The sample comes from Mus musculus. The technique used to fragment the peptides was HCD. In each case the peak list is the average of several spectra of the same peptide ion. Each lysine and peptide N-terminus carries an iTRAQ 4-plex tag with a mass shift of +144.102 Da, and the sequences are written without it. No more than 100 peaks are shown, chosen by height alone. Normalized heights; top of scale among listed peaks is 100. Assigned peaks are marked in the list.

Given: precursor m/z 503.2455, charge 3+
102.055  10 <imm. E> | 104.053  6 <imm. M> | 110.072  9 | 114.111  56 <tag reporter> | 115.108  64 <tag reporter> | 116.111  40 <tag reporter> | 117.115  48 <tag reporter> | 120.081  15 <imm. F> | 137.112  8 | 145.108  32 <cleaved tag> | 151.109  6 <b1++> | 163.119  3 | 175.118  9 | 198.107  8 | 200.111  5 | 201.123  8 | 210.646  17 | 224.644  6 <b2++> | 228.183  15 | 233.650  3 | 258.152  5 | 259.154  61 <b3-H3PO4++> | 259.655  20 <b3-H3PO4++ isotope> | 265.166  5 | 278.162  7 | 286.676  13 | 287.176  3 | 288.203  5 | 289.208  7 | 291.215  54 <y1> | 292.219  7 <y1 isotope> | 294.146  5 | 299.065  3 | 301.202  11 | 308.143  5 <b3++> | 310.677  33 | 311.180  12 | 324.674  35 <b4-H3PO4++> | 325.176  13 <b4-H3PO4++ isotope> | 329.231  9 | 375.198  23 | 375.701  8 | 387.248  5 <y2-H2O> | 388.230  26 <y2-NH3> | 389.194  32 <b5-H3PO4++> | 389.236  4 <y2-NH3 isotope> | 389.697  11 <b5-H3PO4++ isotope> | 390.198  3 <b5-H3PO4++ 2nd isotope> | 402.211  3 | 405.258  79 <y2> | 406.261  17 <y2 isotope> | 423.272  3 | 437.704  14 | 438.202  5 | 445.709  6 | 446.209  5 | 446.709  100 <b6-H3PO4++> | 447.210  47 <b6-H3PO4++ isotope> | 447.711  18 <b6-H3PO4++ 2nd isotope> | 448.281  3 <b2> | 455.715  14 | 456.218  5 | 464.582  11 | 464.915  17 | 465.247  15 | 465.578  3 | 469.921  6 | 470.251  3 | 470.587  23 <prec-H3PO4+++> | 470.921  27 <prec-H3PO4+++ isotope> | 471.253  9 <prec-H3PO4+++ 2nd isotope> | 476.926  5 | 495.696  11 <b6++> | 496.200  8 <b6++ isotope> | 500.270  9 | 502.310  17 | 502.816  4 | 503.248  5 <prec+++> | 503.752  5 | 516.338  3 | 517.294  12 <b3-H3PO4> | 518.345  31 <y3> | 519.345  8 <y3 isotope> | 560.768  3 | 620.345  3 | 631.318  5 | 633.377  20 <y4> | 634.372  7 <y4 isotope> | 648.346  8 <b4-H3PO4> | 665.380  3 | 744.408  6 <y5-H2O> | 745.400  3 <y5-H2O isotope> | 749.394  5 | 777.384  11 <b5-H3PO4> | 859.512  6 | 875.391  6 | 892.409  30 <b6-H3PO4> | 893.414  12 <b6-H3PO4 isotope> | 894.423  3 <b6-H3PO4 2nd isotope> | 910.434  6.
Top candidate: RFS[Phospho]MEDLNK (prob. 0.99)
Mods: phosphorylation on S3 | Elemental formula: C56[13C]6H103N16[15N]2O21PS | Calculated mass: 1506.7146 Da | Explained intensity: 71% | Protein's organism: Mus musculus